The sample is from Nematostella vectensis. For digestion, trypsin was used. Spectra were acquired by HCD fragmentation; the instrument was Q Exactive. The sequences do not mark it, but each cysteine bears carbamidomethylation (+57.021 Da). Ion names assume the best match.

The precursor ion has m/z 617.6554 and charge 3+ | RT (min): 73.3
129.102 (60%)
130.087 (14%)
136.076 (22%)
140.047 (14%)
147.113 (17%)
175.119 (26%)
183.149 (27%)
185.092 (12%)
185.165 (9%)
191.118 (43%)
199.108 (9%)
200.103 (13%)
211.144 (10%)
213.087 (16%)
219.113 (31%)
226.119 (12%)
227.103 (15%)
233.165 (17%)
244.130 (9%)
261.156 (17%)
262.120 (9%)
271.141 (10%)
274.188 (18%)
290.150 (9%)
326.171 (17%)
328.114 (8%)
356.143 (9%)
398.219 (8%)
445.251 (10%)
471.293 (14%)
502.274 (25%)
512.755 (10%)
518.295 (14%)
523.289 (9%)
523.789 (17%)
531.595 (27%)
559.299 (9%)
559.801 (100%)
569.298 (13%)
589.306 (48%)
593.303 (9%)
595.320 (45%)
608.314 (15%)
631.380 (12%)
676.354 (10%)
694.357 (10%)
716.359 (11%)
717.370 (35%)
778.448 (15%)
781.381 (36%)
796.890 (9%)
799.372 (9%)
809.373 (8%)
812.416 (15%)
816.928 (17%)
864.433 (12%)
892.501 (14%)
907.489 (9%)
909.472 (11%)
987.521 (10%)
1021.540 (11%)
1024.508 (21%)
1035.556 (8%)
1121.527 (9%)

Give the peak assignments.
y1+ at 175.119, a2+ at 191.118, internal GAA at 200.103, b2+ at 219.113, internal AQA at 271.141, b3+ at 290.150, y4+ at 445.251, y5+ at 502.274, y6+ at 589.306, y7+ at 717.370, y15++ at 816.928, y8+ at 864.433, b9+ at 987.521, y10+ at 1121.527

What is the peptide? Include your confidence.
AFAQALKQEFQSGAAQR (0.99)

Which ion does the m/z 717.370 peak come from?
m/z 717.370 = y7+; the last 7 residues (QSGAAQR), charge 1+.